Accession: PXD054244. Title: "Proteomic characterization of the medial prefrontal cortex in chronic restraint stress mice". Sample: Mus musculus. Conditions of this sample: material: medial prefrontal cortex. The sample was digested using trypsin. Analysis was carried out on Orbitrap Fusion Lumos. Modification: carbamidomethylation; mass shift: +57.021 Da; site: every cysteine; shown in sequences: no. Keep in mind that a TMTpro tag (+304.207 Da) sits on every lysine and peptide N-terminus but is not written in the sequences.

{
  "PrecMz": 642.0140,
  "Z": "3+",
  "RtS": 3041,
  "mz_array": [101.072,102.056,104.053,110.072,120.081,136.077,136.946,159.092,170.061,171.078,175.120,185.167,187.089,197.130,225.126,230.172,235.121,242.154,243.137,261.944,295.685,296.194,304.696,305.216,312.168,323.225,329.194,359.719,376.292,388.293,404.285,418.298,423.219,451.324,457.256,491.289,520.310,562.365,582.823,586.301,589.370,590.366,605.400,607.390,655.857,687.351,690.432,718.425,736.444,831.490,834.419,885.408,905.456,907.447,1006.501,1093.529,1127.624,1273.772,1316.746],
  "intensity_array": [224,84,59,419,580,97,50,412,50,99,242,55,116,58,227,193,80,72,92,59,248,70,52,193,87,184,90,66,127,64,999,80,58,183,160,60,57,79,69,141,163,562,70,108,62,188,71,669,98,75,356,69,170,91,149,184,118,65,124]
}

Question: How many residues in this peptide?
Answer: 14 amino acid residues.

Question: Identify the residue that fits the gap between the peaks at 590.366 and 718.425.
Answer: The gap amounts to 128.059; the matching residue is glutamine (Q) at residue mass 128.059.

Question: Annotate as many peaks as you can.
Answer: 175.120 -> y1 | 329.194 -> y3 | 457.256 -> y4 | 586.301 -> y5 | 687.351 -> y6 | 834.419 -> y7 | 905.456 -> y8 | 1006.501 -> y9 | 1093.529 -> y10 | 404.285 -> b1 | 590.366 -> b2 | 718.425 -> b3 | 312.168 -> y3-NH3 | 376.292 -> a1 | 562.365 -> a2 | 690.432 -> a3 | 242.154 -> internal QL | 101.072 -> imm(Q) | 102.056 -> imm(E) | 120.081 -> imm(F) | 159.092 -> imm(W) | 305.216 -> whole tag

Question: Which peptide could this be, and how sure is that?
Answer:
1. VWQLSTAFTEQGPR	secure

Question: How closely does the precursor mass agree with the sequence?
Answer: Against the calculated m/z of 642.0131, the error is +1.4 ppm.